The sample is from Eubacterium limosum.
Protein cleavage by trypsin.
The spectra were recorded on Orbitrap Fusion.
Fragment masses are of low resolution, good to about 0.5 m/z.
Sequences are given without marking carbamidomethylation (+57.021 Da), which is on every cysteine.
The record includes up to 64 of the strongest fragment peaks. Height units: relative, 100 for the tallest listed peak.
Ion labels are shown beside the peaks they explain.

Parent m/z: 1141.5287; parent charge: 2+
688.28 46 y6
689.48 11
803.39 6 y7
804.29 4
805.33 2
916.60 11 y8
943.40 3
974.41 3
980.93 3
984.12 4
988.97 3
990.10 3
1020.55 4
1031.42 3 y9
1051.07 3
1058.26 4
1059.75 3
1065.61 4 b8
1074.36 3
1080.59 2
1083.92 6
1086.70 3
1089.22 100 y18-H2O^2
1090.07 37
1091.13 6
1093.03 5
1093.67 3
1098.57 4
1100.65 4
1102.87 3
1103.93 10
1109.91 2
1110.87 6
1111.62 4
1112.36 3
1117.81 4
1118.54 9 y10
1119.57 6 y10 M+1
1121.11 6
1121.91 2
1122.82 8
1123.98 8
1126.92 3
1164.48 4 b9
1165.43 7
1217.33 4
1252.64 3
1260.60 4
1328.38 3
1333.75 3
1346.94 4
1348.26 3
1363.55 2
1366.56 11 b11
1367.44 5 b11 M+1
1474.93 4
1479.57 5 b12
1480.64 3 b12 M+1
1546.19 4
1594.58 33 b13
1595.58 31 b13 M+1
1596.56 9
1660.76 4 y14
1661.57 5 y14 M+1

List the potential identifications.
SLYEEWKEVSDIDPAEDEK
Posterior probability: 99%

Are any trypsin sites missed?
1 left uncut: after K7.

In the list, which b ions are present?
b8, b9, b11, b12 and b13.

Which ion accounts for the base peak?
The m/z 1089.22 peak is y18-H2O^2, meaning the last 18 residues (LYEEWKEVSDIDPAEDEK), charge 2+ after loss of water.